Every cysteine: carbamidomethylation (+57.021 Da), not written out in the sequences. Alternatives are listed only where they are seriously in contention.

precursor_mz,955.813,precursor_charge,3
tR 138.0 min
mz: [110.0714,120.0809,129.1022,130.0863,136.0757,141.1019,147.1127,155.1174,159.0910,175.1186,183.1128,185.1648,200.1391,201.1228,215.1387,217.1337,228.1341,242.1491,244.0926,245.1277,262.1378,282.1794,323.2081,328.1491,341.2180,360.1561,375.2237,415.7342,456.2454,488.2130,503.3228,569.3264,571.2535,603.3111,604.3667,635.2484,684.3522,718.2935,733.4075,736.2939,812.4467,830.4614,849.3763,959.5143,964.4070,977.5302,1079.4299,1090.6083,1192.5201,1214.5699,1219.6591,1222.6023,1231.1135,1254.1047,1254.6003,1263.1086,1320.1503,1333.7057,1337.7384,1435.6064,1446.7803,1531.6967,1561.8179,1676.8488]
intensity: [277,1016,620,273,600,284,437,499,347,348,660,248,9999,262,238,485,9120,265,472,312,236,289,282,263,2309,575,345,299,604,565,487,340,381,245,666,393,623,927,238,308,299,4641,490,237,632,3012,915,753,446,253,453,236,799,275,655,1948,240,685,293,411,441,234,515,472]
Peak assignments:
120.08,immonium F
129.10,y1-H2O
130.09,y1-NH3
147.11,y1
200.14,a2
215.14,internal TI
217.13,internal PF-CO
228.13,b2
244.09,internal DQ
245.13,internal PF
262.14,y2
323.21,b3-H2O
328.15,internal PET
341.22,b3
360.16,internal PFD
375.22,y3
415.73,y7^2
456.25,internal PETK
488.21,internal PFDQ
503.32,y4
569.33,internal PETKL
604.37,y5
635.25,internal PFDQM[Oxidation]
684.35,internal PETKLD
733.41,y6
736.29,internal PFDQM[Oxidation]T
812.45,y7-H2O
830.46,y7
959.51,y8-H2O
977.53,y8
1090.61,y9
1214.57,y20^2
1219.66,y10
1231.11,y21-CH4SO^2
1254.10,y21-H2O^2
1254.60,y21-NH3^2
1263.11,y21^2
1333.71,y11
1446.78,y12
1561.82,y13
1676.85,y14
Candidates:
1. NIIPFDQM[Oxidation]TIDDLNEIFPETKLDK: very high
Share of listed intensity explained: 83%
Bonds covered: 17 of 23
Protein: ATP synthase peripheral stalk subunit d, mitochondrial (Atp5pd, Q9DCX2)
Location: 124-147
Protein's organism: Mus musculus
Precursor neutral mass: 2864.417 Da
Residues the ladder does not order: N1-I2, F5-I10

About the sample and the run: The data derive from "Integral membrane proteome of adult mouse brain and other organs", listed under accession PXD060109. Sample species: Mus musculus. Conditions of this sample: genotype: wild type; material: skeletal muscle; extract: integral membrane fraction (carbonate-extracted); time: adult. The protease here was trypsin.